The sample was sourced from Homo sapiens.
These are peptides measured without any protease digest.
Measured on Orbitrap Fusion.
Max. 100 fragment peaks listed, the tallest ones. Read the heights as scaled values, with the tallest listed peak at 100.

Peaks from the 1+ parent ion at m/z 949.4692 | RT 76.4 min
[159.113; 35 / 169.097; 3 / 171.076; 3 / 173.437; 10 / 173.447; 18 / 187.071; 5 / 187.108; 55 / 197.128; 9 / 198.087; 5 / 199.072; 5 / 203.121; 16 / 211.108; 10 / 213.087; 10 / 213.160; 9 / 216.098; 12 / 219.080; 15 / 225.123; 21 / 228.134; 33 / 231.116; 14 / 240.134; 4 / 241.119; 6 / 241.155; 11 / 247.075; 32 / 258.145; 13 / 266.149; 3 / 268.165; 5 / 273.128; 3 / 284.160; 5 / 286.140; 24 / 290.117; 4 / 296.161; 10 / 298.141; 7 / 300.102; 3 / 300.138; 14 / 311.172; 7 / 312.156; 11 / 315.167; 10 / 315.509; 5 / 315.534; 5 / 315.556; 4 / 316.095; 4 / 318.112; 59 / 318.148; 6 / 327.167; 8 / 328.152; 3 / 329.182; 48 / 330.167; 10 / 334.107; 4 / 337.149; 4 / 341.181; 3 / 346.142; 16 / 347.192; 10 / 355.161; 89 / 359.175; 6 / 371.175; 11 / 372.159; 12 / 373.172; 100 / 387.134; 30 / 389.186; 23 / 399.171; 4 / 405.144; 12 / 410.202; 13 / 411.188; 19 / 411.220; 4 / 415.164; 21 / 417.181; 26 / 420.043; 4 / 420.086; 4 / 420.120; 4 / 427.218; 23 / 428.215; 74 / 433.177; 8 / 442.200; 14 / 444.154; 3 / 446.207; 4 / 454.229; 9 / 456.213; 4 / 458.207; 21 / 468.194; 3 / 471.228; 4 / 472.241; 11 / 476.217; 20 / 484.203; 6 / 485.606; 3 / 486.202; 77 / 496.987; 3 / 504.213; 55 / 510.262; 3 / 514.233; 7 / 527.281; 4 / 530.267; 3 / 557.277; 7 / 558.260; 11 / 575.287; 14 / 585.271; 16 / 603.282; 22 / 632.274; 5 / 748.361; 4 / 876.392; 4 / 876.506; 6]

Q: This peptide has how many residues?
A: 9 residues long.

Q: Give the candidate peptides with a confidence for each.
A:
1) SVADMVQSI	98%

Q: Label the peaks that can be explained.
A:
mz,ion
159.113,a2
187.108,b2
258.145,b3
286.140,VAD internal
315.167,VQS internal
318.112,ADM internal
329.182,y3-H2O
346.142,DMV internal
347.192,y3
355.161,b4-H2O
359.175,MVQ internal
373.172,b4
417.181,VADM internal
446.207,MVQS internal
476.217,a5
486.202,b5-H2O
504.213,b5
575.287,a6
585.271,b6-H2O
603.282,b6

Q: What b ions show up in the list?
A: b2, b3, b4, b5 and b6.

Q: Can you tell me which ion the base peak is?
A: The annotation at m/z 373.172 is b4, which stands for the first 4 residues (SVAD), charge 1+.

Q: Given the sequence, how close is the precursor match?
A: Compared with the calculated m/z (949.4659), the error amounts to +3.5 ppm.

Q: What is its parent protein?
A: DCC-interacting protein 13-beta (APPL2, Q8NEU8), residues 228 to 236.